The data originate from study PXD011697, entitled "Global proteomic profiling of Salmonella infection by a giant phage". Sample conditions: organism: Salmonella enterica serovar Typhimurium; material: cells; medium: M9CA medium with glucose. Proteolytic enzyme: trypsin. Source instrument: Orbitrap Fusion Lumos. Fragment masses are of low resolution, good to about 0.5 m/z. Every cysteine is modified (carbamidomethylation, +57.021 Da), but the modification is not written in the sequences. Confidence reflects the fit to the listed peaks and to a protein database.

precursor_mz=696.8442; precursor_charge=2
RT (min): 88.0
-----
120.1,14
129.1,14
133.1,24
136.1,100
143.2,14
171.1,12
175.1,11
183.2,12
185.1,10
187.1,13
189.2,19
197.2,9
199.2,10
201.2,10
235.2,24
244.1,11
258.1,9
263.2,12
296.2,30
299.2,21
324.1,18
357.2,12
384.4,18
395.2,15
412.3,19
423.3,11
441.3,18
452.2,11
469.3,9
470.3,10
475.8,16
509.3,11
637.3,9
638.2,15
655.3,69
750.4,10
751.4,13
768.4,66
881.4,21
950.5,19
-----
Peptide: (+42.01)-QAGLGGEIICYVA
Reliability: 75%
Lower-ranked matches: another sequence or form (confidence 25%)
Precursor neutral mass: 1391.674 Da
Interpreted peaks:
| m/z | ion |
|---|---|
| 136.1 | immonium Y |
| 143.2 | a1 |
| 171.1 | b1 |
| 189.2 | y2 |
| 299.2 | b3 |
| 395.2 | b4-NH3 |
| 412.3 | b4 |
| 441.3 | a5 |
| 452.2 | b5-NH3 |
| 469.3 | b5 |
| 509.3 | b6-NH3 |
| 637.3 | b7-H2O |
| 638.2 | b7-NH3 |
| 655.3 | b7 |
| 750.4 | b8-H2O |
| 751.4 | b8-NH3 |
| 768.4 | b8 |
| 881.4 | b9 |